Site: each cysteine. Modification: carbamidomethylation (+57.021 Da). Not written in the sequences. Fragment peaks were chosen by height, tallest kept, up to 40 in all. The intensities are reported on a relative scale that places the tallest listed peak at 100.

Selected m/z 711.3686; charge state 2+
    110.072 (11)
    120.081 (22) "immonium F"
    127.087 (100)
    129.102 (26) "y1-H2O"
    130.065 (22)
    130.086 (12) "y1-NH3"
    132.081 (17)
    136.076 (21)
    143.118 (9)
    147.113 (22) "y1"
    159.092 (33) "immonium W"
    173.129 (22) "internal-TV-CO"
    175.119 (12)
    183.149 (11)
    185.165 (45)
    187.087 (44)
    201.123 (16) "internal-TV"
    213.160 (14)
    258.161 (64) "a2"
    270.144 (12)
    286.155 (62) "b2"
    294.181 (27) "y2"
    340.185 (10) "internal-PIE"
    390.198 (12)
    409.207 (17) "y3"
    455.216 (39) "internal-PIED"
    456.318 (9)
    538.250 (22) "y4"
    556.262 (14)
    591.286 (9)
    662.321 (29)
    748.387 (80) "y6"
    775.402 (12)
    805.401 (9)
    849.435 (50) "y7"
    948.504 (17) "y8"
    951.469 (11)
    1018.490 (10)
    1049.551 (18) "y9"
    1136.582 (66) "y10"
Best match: VWSTVTPIEDFK
Confidence: 99%
Mods: none
Calculated monoisotopic mass: 1420.7238 Da
Error: -0.8 ppm
Explained intensity: 59%
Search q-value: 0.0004
Neutral mass: 1420.723 Da
Residues the ladder does not order: V1-W2, P7-I8

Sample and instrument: The study's record names Spodoptera frugiperda and Trichoplusia ni. The sample: strain: Sf21; material: cells; extract: tryptic peptides, high pH reversed-phase prefractionated; method: MaxQuant Andromeda peak list, HCD FTMS. The digest was prepared with trypsin. Fragment m/z values are singly charged equivalents where a charge could be assigned, and as recorded otherwise.